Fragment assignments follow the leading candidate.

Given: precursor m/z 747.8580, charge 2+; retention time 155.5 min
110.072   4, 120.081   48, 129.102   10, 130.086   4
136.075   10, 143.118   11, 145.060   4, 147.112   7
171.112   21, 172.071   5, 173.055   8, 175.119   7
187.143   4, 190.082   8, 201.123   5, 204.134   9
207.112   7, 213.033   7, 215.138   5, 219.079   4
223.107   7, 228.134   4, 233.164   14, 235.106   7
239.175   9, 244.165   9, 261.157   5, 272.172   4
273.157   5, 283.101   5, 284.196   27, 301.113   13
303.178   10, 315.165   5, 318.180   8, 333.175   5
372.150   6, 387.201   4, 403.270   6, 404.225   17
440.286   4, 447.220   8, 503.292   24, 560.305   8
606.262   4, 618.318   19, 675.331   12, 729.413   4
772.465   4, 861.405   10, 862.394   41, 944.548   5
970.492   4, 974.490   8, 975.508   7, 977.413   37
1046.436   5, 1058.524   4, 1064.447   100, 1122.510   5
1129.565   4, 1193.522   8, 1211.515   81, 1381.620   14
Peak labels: 303.18 [y3+ +GRA]; 404.23 [y4+ +T]; 503.29 [y5+ +V]; 618.32 [y6+ +D]; 862.39 [y8+ +DE]; 977.41 [y9+ +D]; 1064.45 [y10+ +S]; 1211.52 [y11+ +F]; 606.26 [y11++]; 1381.62 [y13+ +GI]; 171.11 [b2+ +IG]; 284.20 [b3+ +I]; 387.20 [y4-NH3+]; 1046.44 [y10-H2O+]; 143.12 [a2+]; 201.12 [int. VT]; 207.11 [int. FS-CO]; 233.16 [int. IF-CO]; 235.11 [int. FS]; 261.16 [int. IF]; 318.18 [int. GIF]; 120.08 [imm. F]
Sequences that fit:
1. IGIFSDDEDVTGRA (near certain)
Mods: none | Formula: C63H99N17O25 | Mass error: +1.1 ppm | Share of listed intensity explained: 66% | Protein: Calcium-transporting ATPase (atp2a1, Q642Z0) | Residues: 639-652 | Species: Danio rerio | Neutral mass: 1493.701 Da | Cleavage: one end was not made by the enzyme

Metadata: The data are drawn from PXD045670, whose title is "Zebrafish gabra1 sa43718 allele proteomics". The sample comes from Danio rerio. Sample details: material: whole brain homogenate. Digestion protease: trypsin. The mass spectrometer used for acquisition was Q Exactive.